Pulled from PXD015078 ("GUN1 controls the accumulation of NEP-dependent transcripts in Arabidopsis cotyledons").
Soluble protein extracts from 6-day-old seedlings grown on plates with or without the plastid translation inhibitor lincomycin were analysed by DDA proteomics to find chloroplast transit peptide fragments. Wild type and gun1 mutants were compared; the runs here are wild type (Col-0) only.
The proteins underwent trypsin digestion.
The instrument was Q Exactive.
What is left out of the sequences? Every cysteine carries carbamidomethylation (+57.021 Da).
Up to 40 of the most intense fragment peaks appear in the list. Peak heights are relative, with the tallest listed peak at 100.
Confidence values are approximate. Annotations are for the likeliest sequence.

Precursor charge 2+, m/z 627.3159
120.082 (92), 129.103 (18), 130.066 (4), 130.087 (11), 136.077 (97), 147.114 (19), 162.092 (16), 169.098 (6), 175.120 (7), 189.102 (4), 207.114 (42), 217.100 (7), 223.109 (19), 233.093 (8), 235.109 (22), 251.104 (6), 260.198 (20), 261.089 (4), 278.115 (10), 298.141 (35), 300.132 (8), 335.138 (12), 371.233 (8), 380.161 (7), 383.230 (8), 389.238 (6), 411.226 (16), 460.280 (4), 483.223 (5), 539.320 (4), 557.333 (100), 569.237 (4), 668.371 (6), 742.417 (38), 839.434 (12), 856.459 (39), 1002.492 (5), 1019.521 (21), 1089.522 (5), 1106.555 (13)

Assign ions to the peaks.
557.33 [y5], 136.08 [immonium Y], 120.08 [immonium F], 207.11 [a2], 856.46 [y8], 742.42 [y7], 298.14 [internal-PAE], 235.11 [b2], 1019.52 [y9], 260.20 [y2], 223.11 [internal-SY-28], 147.11 [y1], 129.10 [y1-18], 411.23 [internal-PAEI], 1106.56 [y10], 839.43 [y8-17], 335.14 [internal-YNG], 130.09 [y1-17], 278.12 [internal-YN], 371.23 [y3-18], 233.09 [internal-SY-18], 300.13 [internal-NGQ], 217.10 [b2-18], 380.16 [b3-18], 389.24 [y3], 668.37 [y6-17], 251.10 [internal-SY], 169.10 [internal-PA], 1002.49 [y9-17], 1089.52 [y10-17], 460.28 [y4], 539.32 [y5-18], 569.24 [b5]

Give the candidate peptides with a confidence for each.
  FSYNGQPAEIK (prob. 0.99)

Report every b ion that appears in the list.
b2 and b5.

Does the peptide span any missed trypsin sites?
Zero.

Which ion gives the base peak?
m/z 557.333 = y5; the last 5 residues (PAEIK), charge 1+.

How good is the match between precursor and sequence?
The theoretical value, m/z 627.3117, yields a relative error of +6.7 ppm.